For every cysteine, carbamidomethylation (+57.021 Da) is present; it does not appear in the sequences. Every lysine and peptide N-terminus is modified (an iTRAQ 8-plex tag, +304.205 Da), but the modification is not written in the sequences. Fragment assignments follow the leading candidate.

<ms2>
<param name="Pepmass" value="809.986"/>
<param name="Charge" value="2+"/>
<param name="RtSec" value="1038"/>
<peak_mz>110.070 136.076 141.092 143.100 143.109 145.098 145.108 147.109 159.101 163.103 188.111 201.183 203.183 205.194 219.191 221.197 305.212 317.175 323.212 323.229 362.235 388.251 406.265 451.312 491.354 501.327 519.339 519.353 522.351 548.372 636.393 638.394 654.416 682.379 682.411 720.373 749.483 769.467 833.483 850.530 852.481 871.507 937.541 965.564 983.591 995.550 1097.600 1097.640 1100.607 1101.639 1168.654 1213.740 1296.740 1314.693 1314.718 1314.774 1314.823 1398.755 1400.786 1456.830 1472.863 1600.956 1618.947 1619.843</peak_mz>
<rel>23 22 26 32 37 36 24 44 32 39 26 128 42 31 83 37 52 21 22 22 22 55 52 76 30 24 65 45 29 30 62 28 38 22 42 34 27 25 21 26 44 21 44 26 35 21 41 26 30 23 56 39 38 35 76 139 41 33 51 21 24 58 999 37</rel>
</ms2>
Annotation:
- y1, 451.312
- y2, 522.351
- y3, 636.393
- y4, 749.483
- y5, 850.530
- y7, 1100.607
- b1, 406.265
- b2, 519.339
- b3, 682.411
- b6, 983.591
- b7, 1097.600
- b8, 1168.654
- b2-H2O, 501.327
- b5-H2O, 852.481
- b6-H2O, 965.564
- a2, 491.354
- a3, 654.416
- prec, 1618.947
- imm. Y, 136.076
- intact tag, 305.212
Assignment: TLYSTLNAK
How sure: 99%
PTMs: only the fixed ones
Monoisotopic mass: 1617.9551 Da
Cleavages seen: 8 of 8

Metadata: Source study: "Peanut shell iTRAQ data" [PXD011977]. Taxonomy: Arachis hypogaea. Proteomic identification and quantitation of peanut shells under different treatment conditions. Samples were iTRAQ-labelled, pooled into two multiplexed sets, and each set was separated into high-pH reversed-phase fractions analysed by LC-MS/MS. The sample: run type: fraction series; material: shell; extract: high-pH reversed-phase peptide fraction; itraq channels: mixed treatment conditions. The protease used was trypsin. Instrument used: TripleTOF 5600.